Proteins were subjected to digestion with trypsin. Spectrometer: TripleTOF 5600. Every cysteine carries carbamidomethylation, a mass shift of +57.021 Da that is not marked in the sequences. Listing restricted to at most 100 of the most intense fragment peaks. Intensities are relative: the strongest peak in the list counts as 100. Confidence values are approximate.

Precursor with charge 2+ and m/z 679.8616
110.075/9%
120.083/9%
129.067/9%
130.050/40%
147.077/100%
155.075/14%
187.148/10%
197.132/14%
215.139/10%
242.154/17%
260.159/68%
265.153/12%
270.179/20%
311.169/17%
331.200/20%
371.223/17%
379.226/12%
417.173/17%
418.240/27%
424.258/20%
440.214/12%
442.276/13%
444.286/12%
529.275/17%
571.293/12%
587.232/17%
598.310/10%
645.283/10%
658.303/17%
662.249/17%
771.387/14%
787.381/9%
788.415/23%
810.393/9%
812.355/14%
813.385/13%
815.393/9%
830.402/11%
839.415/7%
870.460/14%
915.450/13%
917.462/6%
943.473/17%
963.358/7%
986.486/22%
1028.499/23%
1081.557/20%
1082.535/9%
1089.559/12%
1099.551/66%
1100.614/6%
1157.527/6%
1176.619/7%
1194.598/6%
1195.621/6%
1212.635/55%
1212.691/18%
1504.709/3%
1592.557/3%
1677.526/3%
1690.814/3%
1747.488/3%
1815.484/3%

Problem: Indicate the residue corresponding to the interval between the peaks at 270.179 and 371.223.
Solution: The residue mass of threonine (T) is 101.048, which matches the gap of 101.044.

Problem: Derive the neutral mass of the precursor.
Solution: 1357.709 Da, from (m/z − 1.00728) × 2.

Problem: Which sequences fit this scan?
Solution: {"GVITAEDTQLAIQ": "99%"}

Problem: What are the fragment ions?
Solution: 129.067: y(1)-H2O, 130.050: y(1)-NH3, 147.077: y(1), 215.139: int. IT, 260.159: y(2), 270.179: b(3), 331.200: y(3), 371.223: b(4), 424.258: b(5)-H2O, 444.286: y(4), 771.387: y(7)-NH3, 787.381: b(8), 788.415: y(7), 915.450: b(9), 917.462: y(8), 1081.557: b(11)-H2O, 1082.535: b(11)-NH3, 1089.559: y(10), 1099.551: b(11), 1195.621: b(12)-NH3, 1212.635: b(12)

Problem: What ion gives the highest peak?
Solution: m/z 147.077 represents y(1), namely the last residue (Q), charge 1+.

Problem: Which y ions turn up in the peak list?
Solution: y1, y2, y3, y4, y7, y8 and y10.

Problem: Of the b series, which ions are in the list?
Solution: b3, b4, b8, b9, b11 and b12.

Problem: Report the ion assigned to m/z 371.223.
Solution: The annotation at m/z 371.223 is b(4), which stands for the first 4 residues (GVIT), charge 1+.